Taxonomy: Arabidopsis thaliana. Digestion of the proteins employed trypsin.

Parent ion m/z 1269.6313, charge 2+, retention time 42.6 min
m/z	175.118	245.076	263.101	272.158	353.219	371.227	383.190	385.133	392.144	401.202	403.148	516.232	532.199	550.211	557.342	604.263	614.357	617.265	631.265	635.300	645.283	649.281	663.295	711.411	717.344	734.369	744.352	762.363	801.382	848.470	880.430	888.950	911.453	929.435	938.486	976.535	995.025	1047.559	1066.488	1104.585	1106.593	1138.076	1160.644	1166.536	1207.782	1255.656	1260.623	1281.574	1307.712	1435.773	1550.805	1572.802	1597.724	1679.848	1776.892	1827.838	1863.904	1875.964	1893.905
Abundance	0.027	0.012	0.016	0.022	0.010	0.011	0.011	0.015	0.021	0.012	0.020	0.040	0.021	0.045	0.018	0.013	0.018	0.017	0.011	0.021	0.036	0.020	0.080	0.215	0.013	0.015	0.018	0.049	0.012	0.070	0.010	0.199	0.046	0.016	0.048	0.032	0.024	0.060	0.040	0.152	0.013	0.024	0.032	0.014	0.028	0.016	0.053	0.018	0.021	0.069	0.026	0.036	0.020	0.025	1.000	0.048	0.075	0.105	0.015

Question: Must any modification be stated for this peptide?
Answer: The answer is no.

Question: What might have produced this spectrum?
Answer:
  FDESALVPEDQFLAQHPGPATIR - 99%

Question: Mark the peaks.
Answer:
175.118: y1
557.342: y5
614.357: y6
711.411: y7
848.470: y8
976.535: y9
1047.559: y10
1160.644: y11
1307.712: y12
1435.773: y13
1550.805: y14
1679.848: y15
1776.892: y16
888.950: y16(2+)
1875.964: y17
938.486: y17(2+)
995.025: y18(2+)
263.101: b2
392.144: b3
550.211: b5
663.295: b6
762.363: b7
1827.838: b16
880.430: y16-NH3(2+)
532.199: b5-H2O
645.283: b6-H2O
744.352: b7-H2O
635.300: a6
734.369: a7
1260.623: prec-H2O(2+)
245.076: internal-DE
272.158: internal-SAL
371.227: internal-SALV
401.202: internal-ESAL

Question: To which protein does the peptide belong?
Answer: Probable splicing factor 3A subunit 1 (At1g14650, Q8RXF1), residues 684 to 706 (not unique: other genes encoding it, 1).

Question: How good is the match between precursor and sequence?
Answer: With a calculated m/z of 1269.6348, the error comes to -2.8 ppm.

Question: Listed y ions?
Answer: y1, y5, y6, y7, y8, y9, y10, y11, y12, y13, y14, y15, y16, y17 and y18.